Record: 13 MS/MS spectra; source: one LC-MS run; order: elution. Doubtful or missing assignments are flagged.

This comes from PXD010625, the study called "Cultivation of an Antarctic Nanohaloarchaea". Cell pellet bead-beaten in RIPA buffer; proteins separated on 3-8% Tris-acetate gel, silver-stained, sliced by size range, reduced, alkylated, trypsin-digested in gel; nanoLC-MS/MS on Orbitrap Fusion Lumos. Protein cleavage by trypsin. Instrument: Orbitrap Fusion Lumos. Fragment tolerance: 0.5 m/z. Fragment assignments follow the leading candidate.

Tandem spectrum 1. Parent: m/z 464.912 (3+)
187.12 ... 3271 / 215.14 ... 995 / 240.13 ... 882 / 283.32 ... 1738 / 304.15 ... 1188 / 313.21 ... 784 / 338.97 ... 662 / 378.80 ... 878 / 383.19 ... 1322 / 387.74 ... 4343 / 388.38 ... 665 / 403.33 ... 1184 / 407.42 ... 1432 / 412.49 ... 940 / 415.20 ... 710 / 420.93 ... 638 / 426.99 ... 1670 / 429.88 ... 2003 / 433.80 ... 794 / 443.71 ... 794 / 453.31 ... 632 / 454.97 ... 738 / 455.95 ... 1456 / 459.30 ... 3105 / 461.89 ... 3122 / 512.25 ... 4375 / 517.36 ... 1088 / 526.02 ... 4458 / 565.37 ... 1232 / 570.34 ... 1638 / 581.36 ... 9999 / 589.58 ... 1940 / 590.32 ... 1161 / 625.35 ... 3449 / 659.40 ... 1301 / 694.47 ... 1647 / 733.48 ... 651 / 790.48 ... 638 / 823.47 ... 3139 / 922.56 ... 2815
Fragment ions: 565.37: y4 | 283.32: y4^2 | 694.47: y5 | 823.47: y6 | 412.49: y6^2 | 922.56: y7 | 461.89: y7^2 | 526.02: y8^2 | 590.32: y9^2 | 426.99: y10^3 | 215.14: b2 | 570.34: b5 | 338.97: y5-H2O^2 | 403.33: y6-H2O^2 | 187.12: a2 | 459.30: precursor-H2O^3
Rank 1: DVQKVEEVH[Carbamidomethyl]PR
ID confidence: moderate, 70%
Also possible: none found

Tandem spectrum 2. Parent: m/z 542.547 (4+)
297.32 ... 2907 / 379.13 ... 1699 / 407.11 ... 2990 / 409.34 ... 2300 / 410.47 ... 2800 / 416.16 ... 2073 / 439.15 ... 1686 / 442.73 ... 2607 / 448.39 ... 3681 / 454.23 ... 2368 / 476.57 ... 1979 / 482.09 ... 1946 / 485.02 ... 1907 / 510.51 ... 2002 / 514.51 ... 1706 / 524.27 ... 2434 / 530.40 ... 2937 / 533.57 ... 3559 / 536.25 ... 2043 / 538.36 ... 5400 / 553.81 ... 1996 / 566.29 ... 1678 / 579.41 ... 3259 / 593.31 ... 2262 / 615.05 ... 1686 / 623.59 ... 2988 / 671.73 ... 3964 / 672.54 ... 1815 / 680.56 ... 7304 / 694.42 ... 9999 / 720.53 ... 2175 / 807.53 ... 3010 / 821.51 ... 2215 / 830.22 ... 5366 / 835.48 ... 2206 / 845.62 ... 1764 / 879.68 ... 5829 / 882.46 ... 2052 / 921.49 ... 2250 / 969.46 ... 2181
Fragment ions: 409.34: y3 | 579.41: y5 | 694.42: y6 | 807.53: y7 | 921.49: y8 | 593.31: b5 | 297.32: b5^2 | 835.48: b7 | 623.59: b11^2 | 680.56: b12^2 | 454.23: b12^3 | 830.22: b15^2 | 879.68: b16^2
Rank 1: RLHADLEKGPQNIDAVYVK as its M+1 isotope
ID confidence: very strong, 99%
Also possible: none found
Mods: none; Cleavages seen: 8 of 18; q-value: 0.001

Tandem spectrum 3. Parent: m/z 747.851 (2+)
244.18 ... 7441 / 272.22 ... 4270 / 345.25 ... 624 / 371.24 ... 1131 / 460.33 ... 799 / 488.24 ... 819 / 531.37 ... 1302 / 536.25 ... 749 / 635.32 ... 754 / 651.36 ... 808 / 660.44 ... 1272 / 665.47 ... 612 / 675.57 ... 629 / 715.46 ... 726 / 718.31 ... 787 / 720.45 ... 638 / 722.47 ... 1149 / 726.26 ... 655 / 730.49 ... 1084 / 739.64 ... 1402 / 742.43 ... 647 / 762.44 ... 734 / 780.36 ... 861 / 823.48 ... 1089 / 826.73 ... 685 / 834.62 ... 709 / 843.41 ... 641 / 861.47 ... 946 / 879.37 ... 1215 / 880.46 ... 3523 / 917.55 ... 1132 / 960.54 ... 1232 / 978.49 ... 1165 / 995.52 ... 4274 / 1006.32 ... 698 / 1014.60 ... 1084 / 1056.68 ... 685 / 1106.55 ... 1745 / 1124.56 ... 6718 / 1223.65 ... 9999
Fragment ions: 345.25: y3 | 460.33: y4 | 531.37: y5 | 660.44: y6 | 823.48: y7 | 880.46: y8 | 995.52: y9 | 1124.56: y10 | 1223.65: y11 | 272.22: b2 | 371.24: b3 | 978.49: y9-NH3 | 1106.55: y10-H2O | 244.18: a2
Rank 1: D[Carbamidomethyl]VVEDGYEADVVK
ID confidence: weak, 60%
Also possible: [Carbamidomethyl]-DVVEDGYEADVVK - very weak, 10%
The site of the modification is ambiguous.

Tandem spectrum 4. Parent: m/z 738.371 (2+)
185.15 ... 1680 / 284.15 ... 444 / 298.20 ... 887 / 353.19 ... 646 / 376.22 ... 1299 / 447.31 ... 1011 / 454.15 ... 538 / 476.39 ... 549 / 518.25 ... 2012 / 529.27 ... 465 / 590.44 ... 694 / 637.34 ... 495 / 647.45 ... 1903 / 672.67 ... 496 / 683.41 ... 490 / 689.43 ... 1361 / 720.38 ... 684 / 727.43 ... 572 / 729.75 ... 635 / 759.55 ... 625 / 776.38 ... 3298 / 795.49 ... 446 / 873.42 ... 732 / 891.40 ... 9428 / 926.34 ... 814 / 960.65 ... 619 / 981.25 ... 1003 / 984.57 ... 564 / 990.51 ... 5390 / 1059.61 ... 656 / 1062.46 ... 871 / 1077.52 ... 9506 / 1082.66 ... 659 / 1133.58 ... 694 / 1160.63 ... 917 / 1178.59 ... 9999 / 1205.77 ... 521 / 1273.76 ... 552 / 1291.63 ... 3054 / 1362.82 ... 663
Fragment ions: nothing assigned
Rank 1: none found

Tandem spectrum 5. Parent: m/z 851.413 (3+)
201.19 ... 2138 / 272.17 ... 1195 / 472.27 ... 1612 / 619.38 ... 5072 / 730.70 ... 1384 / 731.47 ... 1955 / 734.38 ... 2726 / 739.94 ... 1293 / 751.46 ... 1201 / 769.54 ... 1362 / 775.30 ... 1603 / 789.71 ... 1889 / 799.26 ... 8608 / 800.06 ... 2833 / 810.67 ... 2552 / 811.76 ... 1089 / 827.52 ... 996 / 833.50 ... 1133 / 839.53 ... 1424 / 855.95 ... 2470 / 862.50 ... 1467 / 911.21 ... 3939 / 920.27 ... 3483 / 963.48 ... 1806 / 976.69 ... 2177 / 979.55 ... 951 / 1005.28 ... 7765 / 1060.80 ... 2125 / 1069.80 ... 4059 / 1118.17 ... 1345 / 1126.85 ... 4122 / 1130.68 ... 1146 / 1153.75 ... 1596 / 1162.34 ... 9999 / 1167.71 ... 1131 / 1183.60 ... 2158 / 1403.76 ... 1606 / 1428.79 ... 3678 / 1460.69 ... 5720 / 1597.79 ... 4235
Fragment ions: 472.27: y4 | 619.38: y5 | 734.38: y6 | 862.50: y7 | 963.48: y8 | 1183.60: y10 | 1403.76: y12 | 1460.69: y13 | 730.70: y13^2 | 1597.79: y14 | 799.26: y14^2 | 855.95: y15^2 | 920.27: y16^2 | 976.69: y17^2 | 1005.28: y18^2 | 1069.80: y19^2 | 1126.85: y20^2 | 751.46: y20^3 | 1162.34: y21^2 | 775.30: y21^3 | 911.21: y16-H2O^2 | 1130.68: b11-H2O | 201.19: a2 | 272.17: a3
Rank 1: EVANEGIQIHGGYGYTKDFPAER as its M+1 isotope
ID confidence: very strong, 99%
Also possible: none found
Mods: none; Cleavages seen: 16 of 22; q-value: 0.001

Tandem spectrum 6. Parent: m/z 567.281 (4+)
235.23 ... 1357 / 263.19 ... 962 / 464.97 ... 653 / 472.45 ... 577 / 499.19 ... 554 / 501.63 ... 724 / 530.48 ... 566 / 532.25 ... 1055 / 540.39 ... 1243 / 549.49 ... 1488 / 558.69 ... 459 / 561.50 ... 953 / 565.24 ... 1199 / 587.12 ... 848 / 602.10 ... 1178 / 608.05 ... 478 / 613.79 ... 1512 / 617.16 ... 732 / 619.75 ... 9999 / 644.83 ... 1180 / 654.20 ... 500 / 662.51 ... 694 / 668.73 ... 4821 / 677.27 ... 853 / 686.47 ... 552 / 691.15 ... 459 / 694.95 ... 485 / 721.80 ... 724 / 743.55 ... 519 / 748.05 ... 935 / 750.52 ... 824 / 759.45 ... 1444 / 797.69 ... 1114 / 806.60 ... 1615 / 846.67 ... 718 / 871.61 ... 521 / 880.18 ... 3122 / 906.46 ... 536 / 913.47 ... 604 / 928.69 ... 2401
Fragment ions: 530.48: y5 | 846.67: y8 | 472.45: y9^2 | 549.49: y11^2 | 806.60: y16^2 | 880.18: y17^2 | 587.12: y17^3 | 928.69: y18^2 | 619.75: y18^3 | 668.73: y19^3 | 263.19: b2 | 654.20: b5 | 540.39: y11-H2O^2 | 235.23: a2
Rank 1: VYFPFDGRGEPGPNDSGLGRK as its M+1 isotope
ID confidence: very strong, 99%
Also possible: none found
Mods: none; Cleavages seen: 8 of 20; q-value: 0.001

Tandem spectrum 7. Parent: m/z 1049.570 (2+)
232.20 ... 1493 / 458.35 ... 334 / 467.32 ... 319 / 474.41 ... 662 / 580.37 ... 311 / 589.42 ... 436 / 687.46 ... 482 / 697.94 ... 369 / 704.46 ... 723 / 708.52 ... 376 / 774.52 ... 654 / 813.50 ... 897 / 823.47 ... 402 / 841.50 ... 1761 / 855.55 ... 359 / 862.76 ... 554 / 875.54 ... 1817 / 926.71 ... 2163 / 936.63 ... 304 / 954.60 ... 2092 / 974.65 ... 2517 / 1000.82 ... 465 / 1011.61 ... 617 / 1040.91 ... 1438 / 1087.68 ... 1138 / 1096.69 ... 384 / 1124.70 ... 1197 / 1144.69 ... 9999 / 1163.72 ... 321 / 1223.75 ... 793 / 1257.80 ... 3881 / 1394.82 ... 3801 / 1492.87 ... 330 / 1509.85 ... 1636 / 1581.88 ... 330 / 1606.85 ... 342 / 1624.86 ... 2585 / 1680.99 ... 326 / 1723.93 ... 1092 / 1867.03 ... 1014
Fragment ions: 232.20: y2 | 687.46: y7 | 774.52: y8 | 875.54: y9 | 1509.85: y15 | 1624.86: y16 | 1723.93: y17 | 862.76: y17^2 | 926.71: y18^2 | 474.41: b4 | 589.42: b5 | 1223.75: b11 | 1581.88: b15 | 1680.99: b16 | 1867.03: b18 | 1492.87: y15-NH3 | 1606.85: y16-H2O | 1394.82: b13-NH3 | 704.46: a6 | 841.50: a7 | 954.60: a8 | 1011.61: a9 | 1124.70: a10 | 1040.91: precursor-H2O^2
Rank 1: VFKVDE[Methyl]HLGIATSGLVADGR
ID confidence: weak, 50%
Also possible: VFKVD[Methyl]EHLGIATSGLVADGR - very weak, 5%
The site of the modification is ambiguous.

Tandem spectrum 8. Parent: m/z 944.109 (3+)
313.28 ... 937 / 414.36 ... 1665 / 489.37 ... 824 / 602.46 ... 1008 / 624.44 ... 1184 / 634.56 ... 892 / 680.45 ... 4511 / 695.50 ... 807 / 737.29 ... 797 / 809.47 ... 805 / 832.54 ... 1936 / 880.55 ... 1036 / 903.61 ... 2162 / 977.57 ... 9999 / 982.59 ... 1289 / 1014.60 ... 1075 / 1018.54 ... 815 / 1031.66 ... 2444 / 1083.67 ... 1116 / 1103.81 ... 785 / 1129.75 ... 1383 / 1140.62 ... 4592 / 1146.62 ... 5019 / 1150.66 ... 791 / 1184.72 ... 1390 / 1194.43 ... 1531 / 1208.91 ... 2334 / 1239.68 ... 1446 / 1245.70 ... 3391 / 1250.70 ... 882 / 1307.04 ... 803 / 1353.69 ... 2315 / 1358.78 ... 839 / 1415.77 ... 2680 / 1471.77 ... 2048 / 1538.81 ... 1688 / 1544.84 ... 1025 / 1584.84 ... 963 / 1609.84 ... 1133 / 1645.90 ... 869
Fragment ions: 680.45: y6 | 809.47: y7 | 880.55: y8 | 977.57: y9 | 489.37: y9^2 | 1140.62: y10 | 1239.68: y11 | 1353.69: y12 | 1538.81: y14 | 1609.84: y15 | 1129.75: y20^2 | 1194.43: y21^2 | 1250.70: y22^2 | 313.28: b4-H2O
Rank 1: DGTGIETFD[Carbamidomethyl]DLAGKNVYPAEPGYSTR
ID confidence: very weak, 15%
Also possible: DGTGIETFDD[Carbamidomethyl]LAGKNVYPAEPGYSTR - very weak, 15%
The site of the modification is ambiguous.

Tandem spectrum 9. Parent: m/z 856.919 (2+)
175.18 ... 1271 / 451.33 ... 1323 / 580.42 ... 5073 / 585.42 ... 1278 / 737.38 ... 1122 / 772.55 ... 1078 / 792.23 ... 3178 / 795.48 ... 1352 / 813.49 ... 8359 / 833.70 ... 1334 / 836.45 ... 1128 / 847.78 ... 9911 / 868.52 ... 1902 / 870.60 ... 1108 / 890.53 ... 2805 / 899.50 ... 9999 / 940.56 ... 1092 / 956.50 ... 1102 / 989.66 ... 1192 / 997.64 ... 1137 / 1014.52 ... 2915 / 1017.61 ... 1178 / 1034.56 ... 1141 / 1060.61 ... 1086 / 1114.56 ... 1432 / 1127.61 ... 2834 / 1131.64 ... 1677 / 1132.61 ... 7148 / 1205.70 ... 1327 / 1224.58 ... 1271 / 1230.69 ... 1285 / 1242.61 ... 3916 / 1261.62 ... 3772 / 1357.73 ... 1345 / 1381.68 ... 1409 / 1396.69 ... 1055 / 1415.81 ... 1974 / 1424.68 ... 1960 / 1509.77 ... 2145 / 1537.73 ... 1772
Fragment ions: 175.18: y1 | 451.33: y3 | 580.42: y4 | 899.50: y7 | 1014.52: y8 | 1127.61: y9 | 1242.61: y10 | 792.23: y13^2 | 585.42: b5 | 813.49: b7 | 870.60: b8 | 1017.61: b9 | 1132.61: b10 | 1261.62: b11 | 1424.68: b12 | 1537.73: b13 | 1224.58: y10-H2O | 1381.68: y11-NH3 | 795.48: b7-H2O | 1114.56: b10-H2O | 1396.69: a12 | 1509.77: a13 | 847.78: precursor-H2O^2
Rank 1: EALRDLDGFDEYLR as its M+1 isotope
ID confidence: very strong, 99%
Also possible: none found
Mods: none; Cleavages seen: 11 of 13; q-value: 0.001

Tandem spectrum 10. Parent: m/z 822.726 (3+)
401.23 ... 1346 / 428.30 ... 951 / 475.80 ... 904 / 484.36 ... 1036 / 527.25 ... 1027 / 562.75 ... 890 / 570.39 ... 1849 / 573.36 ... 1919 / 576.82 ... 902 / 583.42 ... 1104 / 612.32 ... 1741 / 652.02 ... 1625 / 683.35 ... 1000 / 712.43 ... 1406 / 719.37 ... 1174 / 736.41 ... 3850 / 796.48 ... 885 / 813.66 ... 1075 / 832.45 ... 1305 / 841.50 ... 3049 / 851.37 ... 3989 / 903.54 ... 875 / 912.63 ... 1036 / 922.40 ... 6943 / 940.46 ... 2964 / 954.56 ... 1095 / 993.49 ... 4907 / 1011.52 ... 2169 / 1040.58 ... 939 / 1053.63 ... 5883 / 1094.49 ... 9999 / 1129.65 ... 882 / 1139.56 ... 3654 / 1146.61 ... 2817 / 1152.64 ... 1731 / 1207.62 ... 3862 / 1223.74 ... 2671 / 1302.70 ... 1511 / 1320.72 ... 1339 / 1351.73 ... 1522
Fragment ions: 401.23: y3 | 573.36: y4 | 736.41: y5 | 851.37: y6 | 922.40: y7 | 993.49: y8 | 1094.49: y9 | 1207.62: y10 | 1320.72: y11 | 1139.56: y21^2 | 719.37: b8 | 832.45: b9 | 903.54: b10 | 1146.61: b12 | 1302.70: y11-H2O | 652.02: y11-H2O^2
Rank 1: STTSAAEALANELITAADYD[Carbamidomethyl]PER
ID confidence: weak, 60%
Also possible: STTSAAEALANELITAADYDPE[Carbamidomethyl]R - very weak, 10%
The site of the modification is ambiguous.

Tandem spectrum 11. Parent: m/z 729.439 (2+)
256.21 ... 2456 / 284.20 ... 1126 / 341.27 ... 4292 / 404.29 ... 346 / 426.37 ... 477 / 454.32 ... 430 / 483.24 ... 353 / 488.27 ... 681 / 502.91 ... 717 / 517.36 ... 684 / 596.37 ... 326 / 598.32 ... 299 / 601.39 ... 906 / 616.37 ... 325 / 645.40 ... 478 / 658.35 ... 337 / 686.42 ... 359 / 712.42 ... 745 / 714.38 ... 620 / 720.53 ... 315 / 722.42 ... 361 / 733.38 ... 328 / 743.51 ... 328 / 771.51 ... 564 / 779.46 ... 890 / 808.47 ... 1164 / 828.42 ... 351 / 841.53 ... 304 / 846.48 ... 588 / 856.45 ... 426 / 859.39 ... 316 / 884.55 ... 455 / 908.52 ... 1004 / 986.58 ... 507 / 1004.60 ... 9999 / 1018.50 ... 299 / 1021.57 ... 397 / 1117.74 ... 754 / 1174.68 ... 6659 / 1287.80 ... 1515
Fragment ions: 404.29: y4 | 517.36: y5 | 645.40: y6 | 808.47: y7 | 1004.60: y9 | 502.91: y9^2 | 1117.74: y10 | 1174.68: y11 | 1287.80: y12 | 284.20: b2 | 341.27: b3 | 454.32: b4 | 986.58: y9-H2O | 256.21: a2 | 426.37: a4 | 720.53: precursor-H2O^2
Rank 1: [Carbamidomethyl]-ILGLPVYQLLGSK
ID confidence: strong, 85%
Also possible: none found
Mods: carbamidomethylation on the N-terminus; Cleavages seen: 8 of 12; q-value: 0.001

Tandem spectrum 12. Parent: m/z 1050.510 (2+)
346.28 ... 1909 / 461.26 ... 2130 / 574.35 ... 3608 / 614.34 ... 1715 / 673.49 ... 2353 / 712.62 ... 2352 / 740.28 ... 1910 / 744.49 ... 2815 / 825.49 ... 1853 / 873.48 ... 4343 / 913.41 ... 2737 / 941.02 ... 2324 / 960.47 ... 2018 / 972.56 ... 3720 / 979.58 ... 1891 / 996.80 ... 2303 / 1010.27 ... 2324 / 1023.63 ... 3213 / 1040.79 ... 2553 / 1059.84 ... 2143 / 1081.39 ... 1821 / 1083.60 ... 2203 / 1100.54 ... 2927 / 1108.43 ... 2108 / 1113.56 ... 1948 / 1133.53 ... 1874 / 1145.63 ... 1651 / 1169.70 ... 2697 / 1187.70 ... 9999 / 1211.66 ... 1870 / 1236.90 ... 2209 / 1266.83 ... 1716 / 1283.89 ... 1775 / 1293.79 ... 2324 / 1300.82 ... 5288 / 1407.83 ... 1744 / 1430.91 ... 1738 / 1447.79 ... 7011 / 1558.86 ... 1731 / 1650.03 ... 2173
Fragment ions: 346.28: y4 | 461.26: y5 | 574.35: y6 | 673.49: y7 | 744.49: y8 | 873.48: y9 | 972.56: y10 | 1100.54: y11 | 1187.70: y12 | 1300.82: y13 | 1447.79: y14 | 913.41: b7 | 1083.60: y11-NH3 | 1169.70: y12-H2O | 1558.86: y15-H2O
Rank 1: TSD[Carbamidomethyl]YEFLSQVEAVIDAGAK
ID confidence: very weak, 35%
Also possible: TSDYE[Carbamidomethyl]FLSQVEAVIDAGAK - very weak, 25%; [Carbamidomethyl]-TSDYEFLSQVEAVIDAGAK - very weak, 10%
The site of the modification is ambiguous.

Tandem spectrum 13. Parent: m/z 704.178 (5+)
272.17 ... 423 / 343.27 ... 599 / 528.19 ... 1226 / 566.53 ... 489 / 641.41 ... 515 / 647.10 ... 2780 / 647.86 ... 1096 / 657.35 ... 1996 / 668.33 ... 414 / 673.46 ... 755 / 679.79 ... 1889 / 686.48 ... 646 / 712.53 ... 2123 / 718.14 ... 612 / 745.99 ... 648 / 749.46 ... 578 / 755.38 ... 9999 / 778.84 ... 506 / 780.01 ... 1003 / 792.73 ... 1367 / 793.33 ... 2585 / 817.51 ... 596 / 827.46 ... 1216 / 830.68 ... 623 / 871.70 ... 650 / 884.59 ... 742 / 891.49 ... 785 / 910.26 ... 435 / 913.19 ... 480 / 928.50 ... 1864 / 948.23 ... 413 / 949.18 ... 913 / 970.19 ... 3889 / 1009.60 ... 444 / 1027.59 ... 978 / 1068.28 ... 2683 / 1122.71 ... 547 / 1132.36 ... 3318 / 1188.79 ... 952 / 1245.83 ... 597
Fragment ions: 272.17: y2 | 343.27: y3 | 528.19: y5 | 657.35: y6 | 827.46: y8 | 928.50: y9 | 1027.59: y10 | 817.51: b7 | 913.19: b15^2 | 970.19: b16^2 | 647.10: b16^3 | 679.79: b17^3 | 1068.28: b18^2 | 712.53: b18^3 | 1132.36: b19^2 | 755.38: b19^3 | 1188.79: b20^2 | 792.73: b20^3 | 1122.71: y11-H2O
Rank 1: IVRDAFDIIHERTEENPVQILVTAVENAAPR as its M+1 isotope
ID confidence: strong, 90%
Also possible: none found
Mods: none; Cleavages seen: 14 of 30; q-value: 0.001